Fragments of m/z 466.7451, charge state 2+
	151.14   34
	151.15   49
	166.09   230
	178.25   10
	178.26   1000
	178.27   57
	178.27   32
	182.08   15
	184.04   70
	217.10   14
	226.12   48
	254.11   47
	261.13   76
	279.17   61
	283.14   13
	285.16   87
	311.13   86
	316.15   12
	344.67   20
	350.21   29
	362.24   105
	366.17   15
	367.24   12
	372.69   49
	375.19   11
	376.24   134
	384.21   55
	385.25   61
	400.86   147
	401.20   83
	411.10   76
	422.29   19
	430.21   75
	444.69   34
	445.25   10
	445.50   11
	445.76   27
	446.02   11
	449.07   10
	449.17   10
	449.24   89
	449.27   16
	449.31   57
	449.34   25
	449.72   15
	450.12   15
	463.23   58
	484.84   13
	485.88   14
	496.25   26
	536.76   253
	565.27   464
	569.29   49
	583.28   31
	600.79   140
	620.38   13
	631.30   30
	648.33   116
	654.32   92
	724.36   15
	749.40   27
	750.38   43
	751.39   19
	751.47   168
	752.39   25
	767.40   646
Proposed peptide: VANPNSAIF (secure, 99%)
Mods: none
Calculated mass: 931.4763 Da
Error: -0.7 ppm
Intensity explained: 34%
Bond coverage: 5 of 8
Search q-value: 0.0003
Organism: Homo sapiens
Assignments: y1 (166.09) | y2 (279.17) | internal-ANP (283.14) | b3 (285.16) | y3 (350.21) | b5 (496.25) | b6-H2O (565.27) | b6 (583.28) | y6 (648.33) | b7 (654.32) | b8-H2O (749.40) | b8-NH3 (750.38) | b8 (767.40)

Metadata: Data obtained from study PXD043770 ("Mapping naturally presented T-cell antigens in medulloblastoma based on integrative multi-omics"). Species: Homo sapiens. Sample conditions: material: brain tumor tissue; clinical group: medulloblastoma; extract: HLA class I immunoprecipitation (W6/32). The peptides under study were measured in the absence of a protease digestion step. These are CID spectra acquired on Orbitrap Fusion Lumos.